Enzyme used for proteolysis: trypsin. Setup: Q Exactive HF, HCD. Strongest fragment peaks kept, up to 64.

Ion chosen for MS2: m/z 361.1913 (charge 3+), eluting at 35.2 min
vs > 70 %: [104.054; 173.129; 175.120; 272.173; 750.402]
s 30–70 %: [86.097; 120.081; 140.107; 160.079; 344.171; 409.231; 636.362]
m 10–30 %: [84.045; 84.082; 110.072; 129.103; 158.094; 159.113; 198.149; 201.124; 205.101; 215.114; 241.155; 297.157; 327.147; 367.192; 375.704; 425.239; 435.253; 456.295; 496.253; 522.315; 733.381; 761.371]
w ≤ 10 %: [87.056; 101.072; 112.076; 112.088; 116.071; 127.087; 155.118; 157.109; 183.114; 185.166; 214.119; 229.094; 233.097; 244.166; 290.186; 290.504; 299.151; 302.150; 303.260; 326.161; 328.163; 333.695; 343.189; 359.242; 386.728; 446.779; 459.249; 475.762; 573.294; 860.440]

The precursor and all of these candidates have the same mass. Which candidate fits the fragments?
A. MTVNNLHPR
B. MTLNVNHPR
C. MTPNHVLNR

A, i.e. MTVNNLHPR. Ion matches (b and y): 10 for A, 6 for B and 4 for C.

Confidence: secure
Labelled peaks:
| m/z | ion |
|---|---|
| 175.120 | y1 |
| 272.173 | y2 |
| 409.231 | y3 |
| 522.315 | y4 |
| 636.362 | y5 |
| 750.402 | y6 |
| 375.704 | y6(2+) |
| 425.239 | y7(2+) |
| 475.762 | y8(2+) |
| 233.097 | b2 |
| 157.109 | y1-18 |
| 158.094 | y1-17 |
| 733.381 | y6-17 |
| 367.192 | y6-17(2+) |
| 205.101 | a2 |
| 173.129 | internal-TV-28 |
| 183.114 | internal-TV-18 |
| 201.124 | internal-TV |
| 214.119 | internal-VN |
| 229.094 | internal-NN |
| 328.163 | internal-VNN |
| 86.097 | immonium L/I |
| 87.056 | immonium N |
| 104.054 | immonium M |
| 110.072 | immonium H |
| 112.088 | immonium R-17 |